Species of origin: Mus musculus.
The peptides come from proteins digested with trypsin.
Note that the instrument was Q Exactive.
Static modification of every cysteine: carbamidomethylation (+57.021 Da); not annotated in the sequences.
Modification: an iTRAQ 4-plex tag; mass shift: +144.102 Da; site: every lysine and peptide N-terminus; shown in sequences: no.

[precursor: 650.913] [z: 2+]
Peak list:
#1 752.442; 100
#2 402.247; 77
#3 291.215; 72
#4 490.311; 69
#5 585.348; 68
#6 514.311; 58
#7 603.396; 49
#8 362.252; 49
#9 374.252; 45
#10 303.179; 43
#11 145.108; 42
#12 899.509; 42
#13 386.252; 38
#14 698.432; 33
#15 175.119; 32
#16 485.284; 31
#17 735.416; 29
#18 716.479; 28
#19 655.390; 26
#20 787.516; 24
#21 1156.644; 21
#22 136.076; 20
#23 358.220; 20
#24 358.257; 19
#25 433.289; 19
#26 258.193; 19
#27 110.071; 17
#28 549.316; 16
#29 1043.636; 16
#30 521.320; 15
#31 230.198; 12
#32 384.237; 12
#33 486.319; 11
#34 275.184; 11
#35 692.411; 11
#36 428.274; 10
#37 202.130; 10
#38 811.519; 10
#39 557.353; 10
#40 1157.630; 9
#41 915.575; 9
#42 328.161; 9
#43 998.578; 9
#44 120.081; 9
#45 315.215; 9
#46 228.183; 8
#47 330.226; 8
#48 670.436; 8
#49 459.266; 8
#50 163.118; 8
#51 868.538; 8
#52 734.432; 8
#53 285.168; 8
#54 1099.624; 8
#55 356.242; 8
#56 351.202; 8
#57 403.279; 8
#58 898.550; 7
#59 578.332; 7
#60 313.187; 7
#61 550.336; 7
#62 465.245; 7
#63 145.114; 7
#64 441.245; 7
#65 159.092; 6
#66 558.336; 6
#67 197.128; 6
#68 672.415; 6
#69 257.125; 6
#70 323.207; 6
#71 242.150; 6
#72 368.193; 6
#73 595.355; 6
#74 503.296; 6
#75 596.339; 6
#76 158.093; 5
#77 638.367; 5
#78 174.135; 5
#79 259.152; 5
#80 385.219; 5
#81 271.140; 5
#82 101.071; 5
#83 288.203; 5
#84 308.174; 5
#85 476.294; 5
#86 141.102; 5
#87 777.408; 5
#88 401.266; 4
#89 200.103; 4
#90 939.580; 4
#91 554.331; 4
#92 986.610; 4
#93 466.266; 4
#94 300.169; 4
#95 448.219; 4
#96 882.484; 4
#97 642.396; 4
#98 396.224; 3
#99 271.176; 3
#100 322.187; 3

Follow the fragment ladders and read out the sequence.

The precursor at m/z 650.913, charge 2+, has a neutral mass of 1299.811 Da.

The y-ion series, read from the C-terminus, with a start of 19.018 (water plus a proton):
y1 291.215: +272.197 = K(+144.10)
y2 362.252: +71.037 = A
y3 433.289: +71.037 = A
y4 490.311: +57.022 = G
y5 603.396: +113.085 = L/I
y6 716.479: +113.083 = L/I
y7 787.516: +71.037 = A
y8 915.575: +128.059 = Q
y9 986.610: +71.035 = A
y10 1043.636: +57.026 = G
Interval from the last y ion to the full peptide (MH+): 257.18 = L/I with the terminal +144.10

b ions read from the N-terminal end; the starting point is a proton (1.007):
b1 258.193: +257.186 = L/I with the terminal +144.10
b2 315.215: +57.022 = G
b3 386.252: +71.037 = A
b4 514.311: +128.059 = Q
b5 585.348: +71.037 = A
b6 698.432: +113.084 = L/I
b7 811.519: +113.087 = L/I
b8 868.538: +57.019 = G
b9 939.580: +71.042 = A
Last b ion to MH+ minus water: 343.23 = a gap that fits A + K(+144.10) (order open)

The matched sequence, LGAQALLGAAK, has a theoretical mass of 1299.812 Da. The steps do not tell L from I, so the letters chosen there are not shown by the ladders.

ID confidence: firm
Assigned peaks: 101.071 = imm(Q); 145.108 = whole tag; 200.103 = internal-GAA; 230.198 = a1; 242.150 = internal-LGA; 257.125 = internal-GAQ; 258.193 = b1; 271.140 = internal-AQA; 291.215 = y1; 313.187 = internal-QAL; 315.215 = b2; 328.161 = internal-GAQA; 358.257 = a3; 362.252 = y2; 386.252 = b3; 433.289 = y3; 486.319 = a4; 490.311 = y4; 514.311 = b4; 557.353 = a5; 585.348 = b5; 603.396 = y5; 642.396 = precursor-NH3^2; 670.436 = a6; 698.432 = b6; 716.479 = y6; 787.516 = y7; 811.519 = b7; 868.538 = b8; 898.550 = y8-NH3; 915.575 = y8; 939.580 = b9; 986.610 = y9; 1043.636 = y10